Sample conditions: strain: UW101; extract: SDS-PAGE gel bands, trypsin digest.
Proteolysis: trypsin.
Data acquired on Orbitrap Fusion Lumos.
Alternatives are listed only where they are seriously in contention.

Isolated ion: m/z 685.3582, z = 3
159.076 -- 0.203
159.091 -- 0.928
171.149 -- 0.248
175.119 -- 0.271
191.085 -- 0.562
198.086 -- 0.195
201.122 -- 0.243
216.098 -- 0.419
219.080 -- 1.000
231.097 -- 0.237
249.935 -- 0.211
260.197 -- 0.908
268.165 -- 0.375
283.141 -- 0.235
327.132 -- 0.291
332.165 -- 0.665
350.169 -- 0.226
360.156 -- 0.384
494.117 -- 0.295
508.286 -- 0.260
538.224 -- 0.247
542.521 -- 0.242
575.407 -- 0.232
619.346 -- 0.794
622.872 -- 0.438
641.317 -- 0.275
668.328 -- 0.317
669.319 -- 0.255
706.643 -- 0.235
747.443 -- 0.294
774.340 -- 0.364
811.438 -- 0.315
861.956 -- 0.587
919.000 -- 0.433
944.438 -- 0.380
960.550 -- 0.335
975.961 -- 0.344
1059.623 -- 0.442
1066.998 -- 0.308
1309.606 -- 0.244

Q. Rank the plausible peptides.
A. M(ox)ALTFDDGKVNVKPFDIK
Estimated confidence: near certain, 99%

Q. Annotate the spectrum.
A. 191.085 = a2+, 219.080 = b2+, 260.197 = y2+, 268.165 = b3-CH4SO+, 332.165 = b3+, 360.156 = internal PFD, 619.346 = y5+, 622.872 = y11++, 747.443 = y6+, 811.438 = y14++, 861.956 = y15++, 960.550 = y8+, 1059.623 = y9+

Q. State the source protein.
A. AsmA family protein (Fjoh_1716, A5FJ68), residues 707 to 724.

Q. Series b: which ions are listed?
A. b2 and b3.

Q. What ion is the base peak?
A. The ion at m/z 219.080 is b2+, corresponding to the first 2 residues (MA), charge 1+.

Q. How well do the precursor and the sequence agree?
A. -1.3 ppm, based on a calculated m/z of 685.3591.